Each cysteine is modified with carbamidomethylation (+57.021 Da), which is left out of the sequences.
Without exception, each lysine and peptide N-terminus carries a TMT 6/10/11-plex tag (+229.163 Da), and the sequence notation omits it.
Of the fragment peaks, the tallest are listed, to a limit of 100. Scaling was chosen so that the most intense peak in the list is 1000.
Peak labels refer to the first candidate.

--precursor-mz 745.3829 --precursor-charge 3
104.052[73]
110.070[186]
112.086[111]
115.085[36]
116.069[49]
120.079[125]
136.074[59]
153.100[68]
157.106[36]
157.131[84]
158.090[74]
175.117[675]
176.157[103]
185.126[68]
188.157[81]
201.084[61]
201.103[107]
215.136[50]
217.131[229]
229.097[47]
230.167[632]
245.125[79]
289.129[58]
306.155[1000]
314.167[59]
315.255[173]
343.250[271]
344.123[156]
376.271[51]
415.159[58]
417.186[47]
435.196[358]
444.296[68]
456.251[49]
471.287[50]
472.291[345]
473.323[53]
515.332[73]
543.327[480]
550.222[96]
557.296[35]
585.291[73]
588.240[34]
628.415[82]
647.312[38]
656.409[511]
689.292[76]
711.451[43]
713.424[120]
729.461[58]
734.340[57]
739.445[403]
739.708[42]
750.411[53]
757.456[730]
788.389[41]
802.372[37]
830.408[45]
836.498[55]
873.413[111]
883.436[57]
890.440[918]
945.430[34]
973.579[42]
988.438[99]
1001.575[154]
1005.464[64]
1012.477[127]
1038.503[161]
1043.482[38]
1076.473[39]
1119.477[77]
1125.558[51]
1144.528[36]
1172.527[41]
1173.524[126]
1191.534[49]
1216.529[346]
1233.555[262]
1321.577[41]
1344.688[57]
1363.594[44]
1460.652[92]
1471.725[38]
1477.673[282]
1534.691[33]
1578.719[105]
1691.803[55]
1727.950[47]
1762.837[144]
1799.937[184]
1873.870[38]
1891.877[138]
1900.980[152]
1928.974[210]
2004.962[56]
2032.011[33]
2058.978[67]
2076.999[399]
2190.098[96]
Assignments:
175.117 → y1
306.155 → y2
435.196 → y3
550.222 → y4
890.440 → y7
1005.464 → y8
1233.555 → y10
1477.673 → y12
1578.719 → y13
1691.803 → y14
1762.837 → y15
1891.877 → y16
343.250 → b1
472.291 → b2
543.327 → b3
656.409 → b4
757.456 → b5
1001.575 → b7
1344.688 → b10
1799.937 → b14
1928.974 → b15
157.106 → y1-H2O
158.090 → y1-NH3
289.129 → y2-NH3
417.186 → y3-H2O
689.292 → y5-NH3
802.372 → y6-NH3
873.413 → y7-NH3
988.438 → y8-NH3
1119.477 → y9-NH3
1216.529 → y10-NH3
1363.594 → y11-NH3
1460.652 → y12-NH3
1873.870 → y16-H2O
739.445 → b5-H2O
836.498 → b6-H2O
315.255 → a1
444.296 → a2
515.332 → a3
628.415 → a4
729.461 → a5
973.579 → a7
1900.980 → a15
739.708 → precursor-NH3(3+)
157.131 → int. AL-CO
185.126 → int. AL
201.084 → int. EA
201.103 → int. PM-CO
215.136 → int. LT
217.131 → int. PF-CO
229.097 → int. PM
245.125 → int. PF
314.167 → int. EAL
344.123 → int. PMD
415.159 → int. PMDA
456.251 → int. DAIR
588.240 → int. PFPMD
104.052 → imm M
112.086 → imm R-NH3
120.079 → imm F
230.167 → cleaved tag
Matches: {"LEALTPFPMDAIRDEMR": "99%"}
Modifications: only the fixed ones; Chemical formula: C95[13C]4H161N24[15N]O29S2; Calculated monoisotopic mass: 2233.1438 Da; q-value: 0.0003; Protein: Transketolase-like pyrimidine-binding domain-containing protein (NEMVEDRAFT_v1g183837, A7RZQ9); Species: Nematostella vectensis; Observed mass: 2233.127 Da; Residues the ladder does not order: P6-F7, P8-M9, A11-R13

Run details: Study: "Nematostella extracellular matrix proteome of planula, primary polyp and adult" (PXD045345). The specimen is from Nematostella vectensis. Experimental condition: material: decellularized mesoglea (extracellular matrix). Proteolysis was carried out with trypsin. Measurements were performed with Q Exactive as the instrument.